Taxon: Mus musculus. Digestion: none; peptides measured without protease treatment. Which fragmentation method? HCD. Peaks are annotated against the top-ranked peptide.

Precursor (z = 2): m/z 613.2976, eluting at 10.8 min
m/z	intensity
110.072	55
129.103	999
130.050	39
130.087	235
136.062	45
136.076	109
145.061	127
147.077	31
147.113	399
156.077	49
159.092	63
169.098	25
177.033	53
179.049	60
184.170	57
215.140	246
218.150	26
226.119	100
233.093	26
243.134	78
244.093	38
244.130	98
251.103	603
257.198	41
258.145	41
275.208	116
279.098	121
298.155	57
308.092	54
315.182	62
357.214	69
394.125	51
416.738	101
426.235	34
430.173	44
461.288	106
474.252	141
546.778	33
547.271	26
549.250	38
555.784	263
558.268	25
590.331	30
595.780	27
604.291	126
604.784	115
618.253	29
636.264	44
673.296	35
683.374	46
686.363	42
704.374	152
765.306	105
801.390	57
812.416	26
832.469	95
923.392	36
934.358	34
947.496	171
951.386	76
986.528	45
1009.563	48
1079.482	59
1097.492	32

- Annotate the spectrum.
  147.113 y1+ +K | 275.208 y2+ +K | 461.288 y3+ +W | 590.331 y4+ +E | 704.374 y5+ +N | 832.469 y6+ +K | 416.738 y6++ | 947.496 y7+ +D | 474.252 y7++ | 555.784 y8++ +Y | 279.098 b2+ +DY | 394.125 b3+ +D | 636.264 b5+ +KN | 765.306 b6+ +E | 951.386 b7+ +W | 1079.482 b8+ +K | 129.103 y1-H2O+ | 130.087 y1-NH3+ | 257.198 y2-H2O+ | 686.363 y5-H2O+ | 546.778 y8-H2O++ | 547.271 y8-NH3++ | 618.253 b5-H2O+ | 934.358 b7-NH3+ | 251.103 a2+ | 923.392 a7+ | 604.291 p-H2O++ | 604.784 p-NH3++ | 244.093 NE internal | 244.130 DK internal | 315.182 WK internal | 430.173 NEW internal | 558.268 KNEW internal | 136.076 imm Y | 159.092 imm W

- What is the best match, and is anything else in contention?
    DYDKNEWKK	99%

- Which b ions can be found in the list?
  b2, b3, b5, b6, b7 and b8.